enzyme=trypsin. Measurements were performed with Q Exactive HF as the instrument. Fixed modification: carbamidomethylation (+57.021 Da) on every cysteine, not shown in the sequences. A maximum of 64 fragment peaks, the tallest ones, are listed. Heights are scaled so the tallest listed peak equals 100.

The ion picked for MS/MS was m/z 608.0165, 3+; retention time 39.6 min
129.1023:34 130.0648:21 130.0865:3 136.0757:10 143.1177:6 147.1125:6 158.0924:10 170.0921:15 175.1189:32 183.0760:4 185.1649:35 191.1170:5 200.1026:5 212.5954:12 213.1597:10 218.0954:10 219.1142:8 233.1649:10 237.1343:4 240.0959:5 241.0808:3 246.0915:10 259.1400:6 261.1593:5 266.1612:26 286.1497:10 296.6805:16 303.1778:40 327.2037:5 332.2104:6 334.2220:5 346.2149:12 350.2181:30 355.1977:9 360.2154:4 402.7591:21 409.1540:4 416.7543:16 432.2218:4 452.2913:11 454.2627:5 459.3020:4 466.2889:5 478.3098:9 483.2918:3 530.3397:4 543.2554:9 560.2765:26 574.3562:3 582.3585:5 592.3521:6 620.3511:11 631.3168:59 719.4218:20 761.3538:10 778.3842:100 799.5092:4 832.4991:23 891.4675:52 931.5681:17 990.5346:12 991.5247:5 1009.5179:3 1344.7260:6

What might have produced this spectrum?
LVHKPSGIVIFAQEQR
Estimated probability: 0.99
Competing matches: n/a

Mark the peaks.
175.1189 (y(1)), 303.1778 (y(2)), 432.2218 (y(3)), 560.2765 (y(4)), 631.3168 (y(5)), 778.3842 (y(6)), 891.4675 (y(7)), 990.5346 (y(8)), 1344.7260 (y(12)), 213.1597 (b(2)), 350.2181 (b(3)), 478.3098 (b(4)), 719.4218 (b(7)), 360.2154 (b(7)^2+), 832.4991 (b(8)), 416.7543 (b(8)^2+), 931.5681 (b(9)), 466.2889 (b(9)^2+), 158.0924 (y(1)-17), 286.1497 (y(2)-17), 543.2554 (y(4)-17), 761.3538 (y(6)-17), 332.2104 (b(3)-18), 185.1649 (a(2)), 191.1170 (int. FA-28), 200.1026 (int. AQ), 219.1142 (int. FA), 233.1649 (int. IF-28), 237.1343 (int. VH), 261.1593 (int. IF), 266.1612 (int. HK), 355.1977 (int. PSGI), 454.2627 (int. PSGIV)